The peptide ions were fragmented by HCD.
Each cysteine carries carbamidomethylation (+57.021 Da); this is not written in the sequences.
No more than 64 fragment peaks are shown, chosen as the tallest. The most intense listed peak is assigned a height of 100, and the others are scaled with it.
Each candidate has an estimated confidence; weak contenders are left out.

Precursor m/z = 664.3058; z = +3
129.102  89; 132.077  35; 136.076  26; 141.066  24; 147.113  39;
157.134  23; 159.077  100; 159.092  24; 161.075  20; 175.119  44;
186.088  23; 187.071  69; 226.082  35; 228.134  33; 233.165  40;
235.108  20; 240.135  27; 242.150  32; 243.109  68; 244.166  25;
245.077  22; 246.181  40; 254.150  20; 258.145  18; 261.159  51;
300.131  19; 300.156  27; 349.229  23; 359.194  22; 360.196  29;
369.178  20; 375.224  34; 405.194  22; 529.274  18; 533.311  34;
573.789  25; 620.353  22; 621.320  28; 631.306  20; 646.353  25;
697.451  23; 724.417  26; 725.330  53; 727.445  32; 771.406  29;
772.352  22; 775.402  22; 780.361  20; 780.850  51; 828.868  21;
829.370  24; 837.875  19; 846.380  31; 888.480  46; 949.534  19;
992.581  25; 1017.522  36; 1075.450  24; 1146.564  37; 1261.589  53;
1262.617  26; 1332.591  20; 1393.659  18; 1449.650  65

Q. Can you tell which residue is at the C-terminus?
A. Valine, i.e. V.

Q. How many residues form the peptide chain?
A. The peptide is 17 residues long.

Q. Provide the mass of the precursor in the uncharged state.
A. 1989.896 Da, the result of (m/z minus 1.00728) times 3.

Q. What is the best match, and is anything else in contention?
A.
1. DAINQGMDEELERDEKV | 99%

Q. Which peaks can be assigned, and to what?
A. {"a(2)": 159.077, "b(2)": 187.071, "y(2)": 246.181, "int NQG": 300.131, "b(3)": 300.156, "y(3)": 375.224, "int RDEK": 529.274, "y(9) 2+": 573.789, "y(10) 2+": 631.306, "y(5)": 646.353, "y(12) 2+": 725.330, "y(6)": 775.402, "y(13)-H2O 2+": 780.361, "y(13)-NH3 2+": 780.850, "y(14)-NH3 2+": 837.875, "y(14) 2+": 846.380, "y(7)": 888.480, "y(8)": 1017.522, "y(9)": 1146.564, "y(10)": 1261.589, "y(12)": 1449.650}

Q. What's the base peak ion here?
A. That's a(2) at m/z 159.077, in other words the first 2 residues (DA), charge 1+, minus CO.